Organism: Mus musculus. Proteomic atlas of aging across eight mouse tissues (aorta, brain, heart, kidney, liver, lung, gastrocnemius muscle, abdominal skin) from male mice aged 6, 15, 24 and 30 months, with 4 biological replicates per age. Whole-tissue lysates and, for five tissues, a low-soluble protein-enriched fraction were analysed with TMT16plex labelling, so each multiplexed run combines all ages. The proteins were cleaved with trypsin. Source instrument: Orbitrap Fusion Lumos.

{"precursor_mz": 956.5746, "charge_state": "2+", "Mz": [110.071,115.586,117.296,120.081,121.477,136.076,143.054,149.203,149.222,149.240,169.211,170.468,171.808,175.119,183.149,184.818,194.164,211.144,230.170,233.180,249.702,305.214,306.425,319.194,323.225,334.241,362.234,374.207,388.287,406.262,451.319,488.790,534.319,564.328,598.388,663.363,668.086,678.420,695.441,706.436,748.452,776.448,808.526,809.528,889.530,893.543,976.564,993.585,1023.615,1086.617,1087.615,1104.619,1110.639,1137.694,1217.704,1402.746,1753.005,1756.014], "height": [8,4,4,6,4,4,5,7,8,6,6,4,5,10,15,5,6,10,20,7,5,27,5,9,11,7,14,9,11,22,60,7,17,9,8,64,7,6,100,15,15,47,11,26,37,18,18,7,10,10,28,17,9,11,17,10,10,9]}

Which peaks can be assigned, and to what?
120.08 = imm(F), 183.15 = internal-LP-CO, 211.14 = internal-LP, 305.21 = whole tag, 406.26 = b1, 451.32 = y1, 534.32 = b2, 598.39 = y2, 663.36 = b3, 678.42 = y3-NH3, 695.44 = y3, 748.45 = a4, 776.45 = b4, 808.53 = y4, 889.53 = b5, 976.56 = b6, 1023.62 = y6, 1086.62 = b7-H2O, 1104.62 = b7, 1217.70 = b8

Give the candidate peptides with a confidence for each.
(tmtpro)-TQEILSQLPFK(tmtpro)
Confidence: 0.99

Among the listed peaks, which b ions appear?
b1, b2, b3, b4, b5, b6, b7 and b8.